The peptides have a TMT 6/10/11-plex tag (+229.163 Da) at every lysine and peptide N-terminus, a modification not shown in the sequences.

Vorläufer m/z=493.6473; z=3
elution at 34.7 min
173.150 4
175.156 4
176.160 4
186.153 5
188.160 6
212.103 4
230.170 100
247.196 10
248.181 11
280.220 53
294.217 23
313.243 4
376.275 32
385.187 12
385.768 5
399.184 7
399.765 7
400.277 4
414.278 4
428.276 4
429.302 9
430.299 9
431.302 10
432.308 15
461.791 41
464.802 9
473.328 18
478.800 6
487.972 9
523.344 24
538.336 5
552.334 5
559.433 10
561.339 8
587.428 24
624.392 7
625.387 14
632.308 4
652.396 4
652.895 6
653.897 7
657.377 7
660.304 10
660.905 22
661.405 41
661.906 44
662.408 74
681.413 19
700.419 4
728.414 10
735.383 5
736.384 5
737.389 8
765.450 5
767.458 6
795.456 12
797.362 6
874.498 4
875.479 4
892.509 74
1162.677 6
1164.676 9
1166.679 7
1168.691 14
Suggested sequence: KPNGTFK
Assignment confidence: 99%
Modified residues: only the fixed ones
Formula: C60[13C]12H118N13[15N]3O16
Theoretical neutral mass: 1477.9225 Da
Precursor error: -1.7 ppm
Matched intensity: 39%
Source protein: Su(P) protein (mPges2, O77287)
Organism: Drosophila melanogaster
Neutral mass: 1477.920 Da
Order not fixed by the main ion series: none
Ion assignments: intact tag (230.170), y6 (892.509), y1 (376.275), b1 (587.428), y2 (523.344), b1^2 (294.217), y4 (681.413), y5 (795.456), a1 (559.433), parent-NH3^3 (487.972), y3 (624.392), b3^2 (399.765), b5^2 (478.800), b6^2 (552.334), y6-NH3 (875.479), b4^2 (428.276), y6-H2O (874.498)

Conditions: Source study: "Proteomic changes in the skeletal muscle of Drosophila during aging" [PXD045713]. The sample material stems from Drosophila melanogaster. Experimental condition: run type: fraction series; strain: w1118; material: thorax (skeletal muscle), male; mixed conditions: age 1 week and 8 weeks; fraction: 10. Digestion enzyme: trypsin. Mass spectrometer: Orbitrap Fusion. Fragmentation method: HCD.